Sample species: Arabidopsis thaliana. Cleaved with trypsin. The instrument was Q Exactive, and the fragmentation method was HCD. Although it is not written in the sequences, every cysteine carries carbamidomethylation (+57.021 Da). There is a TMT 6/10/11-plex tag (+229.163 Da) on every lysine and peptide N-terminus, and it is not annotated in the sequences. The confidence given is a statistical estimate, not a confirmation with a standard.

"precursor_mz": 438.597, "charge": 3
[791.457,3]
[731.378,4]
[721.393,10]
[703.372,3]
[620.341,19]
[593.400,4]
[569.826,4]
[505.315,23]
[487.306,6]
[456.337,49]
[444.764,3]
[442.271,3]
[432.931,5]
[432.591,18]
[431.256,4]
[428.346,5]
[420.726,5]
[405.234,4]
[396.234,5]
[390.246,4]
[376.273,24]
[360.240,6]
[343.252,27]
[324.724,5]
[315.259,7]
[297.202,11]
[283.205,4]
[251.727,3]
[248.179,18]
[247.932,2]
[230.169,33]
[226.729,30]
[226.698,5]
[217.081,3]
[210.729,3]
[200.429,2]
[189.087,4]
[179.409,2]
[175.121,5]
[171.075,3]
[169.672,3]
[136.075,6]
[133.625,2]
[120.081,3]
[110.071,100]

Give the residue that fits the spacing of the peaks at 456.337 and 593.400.
The distance between the peaks is 137.063, which fits the residue mass of histidine (H), 137.059.

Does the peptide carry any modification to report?
Modifications to report: none.

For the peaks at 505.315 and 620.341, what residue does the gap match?
The residue matching the gap of 115.026 is aspartate (D), residue mass 115.027.

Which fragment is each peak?
y(1)+	376.273
y(2)+	505.315
y(3)+	620.341
y(4)+	721.393
b(1)+	343.252
b(2)+	456.337
b(3)+	593.400
b(3)++	297.202
b(5)++	405.234
y(2)-H2O+	487.306
y(4)-H2O+	703.372
y(5)-H2O++	420.726
b(5)-H2O+	791.457
b(5)-H2O++	396.234
a(1)+	315.259
a(2)+	428.346
precursor-H2O+++	432.591
int TD-CO	189.087
int TD	217.081
Imm-H	110.071
tag ion	230.169
precursor-H2O+++ isotope	432.931

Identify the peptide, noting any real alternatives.
LLHTDEK
Chance of being right: 99%

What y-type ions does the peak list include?
y1, y2, y3 and y4.